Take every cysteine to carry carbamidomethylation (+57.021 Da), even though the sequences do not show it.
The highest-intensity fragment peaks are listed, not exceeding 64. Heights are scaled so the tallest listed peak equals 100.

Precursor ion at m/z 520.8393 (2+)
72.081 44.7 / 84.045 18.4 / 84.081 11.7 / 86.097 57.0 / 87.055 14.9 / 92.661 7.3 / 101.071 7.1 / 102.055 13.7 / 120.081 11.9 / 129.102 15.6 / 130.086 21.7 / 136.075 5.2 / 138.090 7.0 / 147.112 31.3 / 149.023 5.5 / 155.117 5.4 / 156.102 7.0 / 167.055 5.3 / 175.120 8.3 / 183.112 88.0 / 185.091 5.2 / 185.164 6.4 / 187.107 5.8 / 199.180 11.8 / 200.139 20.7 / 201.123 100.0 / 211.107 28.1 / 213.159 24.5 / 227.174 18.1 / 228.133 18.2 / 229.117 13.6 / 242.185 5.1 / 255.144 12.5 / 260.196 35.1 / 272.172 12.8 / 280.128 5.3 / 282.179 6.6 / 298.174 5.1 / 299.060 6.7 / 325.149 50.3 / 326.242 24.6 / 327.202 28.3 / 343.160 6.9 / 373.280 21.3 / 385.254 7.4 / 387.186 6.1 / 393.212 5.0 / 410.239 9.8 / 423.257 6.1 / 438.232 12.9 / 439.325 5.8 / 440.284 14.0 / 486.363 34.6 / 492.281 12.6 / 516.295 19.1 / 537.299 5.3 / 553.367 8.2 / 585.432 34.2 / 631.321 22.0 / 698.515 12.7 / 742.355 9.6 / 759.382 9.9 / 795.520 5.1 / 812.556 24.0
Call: EVNLVLLLK 99%
Mods: none | Elemental formula: C49H89N11O13 | Intensity explained: 70% | Bond coverage: 7 of 8 | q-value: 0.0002
Identified fragments:
147.112 y1 +K
260.196 y2 +L
373.280 y3 +L
486.363 y4 +L
585.432 y5 +V
698.515 y6 +L
812.556 y7 +N
229.117 b2 +EV
343.160 b3 +N
129.102 y1-H2O
130.086 y1-NH3
242.185 y2-H2O
211.107 b2-H2O
325.149 b3-H2O
438.232 b4-H2O
537.299 b5-H2O
102.055 a1
201.123 a2
185.164 LV-CO internal
199.180 LL-CO internal
200.139 NL-CO internal
213.159 LV internal
227.174 LL internal
228.133 NL internal
326.242 LVL internal
327.202 VNL internal
439.325 LVLL internal
440.284 NLVL internal
72.081 V immonium
84.045 E-H2O immonium
84.081 K-NH3 immonium
86.097 L/I immonium
87.055 N immonium
Likely also present: TTLTGLDVQDMLPR, charge 3, m/z 520.61; its peaks: y1 175.120, y2 272.172, y3 385.254, y4 516.295, y5 631.321, y6 759.382

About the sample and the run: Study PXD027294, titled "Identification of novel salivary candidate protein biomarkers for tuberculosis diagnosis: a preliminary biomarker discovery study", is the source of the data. Source organism: Homo sapiens. Saliva from people presenting with symptoms suggestive of tuberculosis was profiled by label-free shotgun proteomics to find candidate diagnostic protein biomarkers. Eleven confirmed TB cases were age-matched with eleven patients with other respiratory diseases, and pooled TB and non-TB samples were also run. Conditions of this sample: material: saliva. Protein digestion was performed with trypsin. Acquired on Q Exactive with HCD.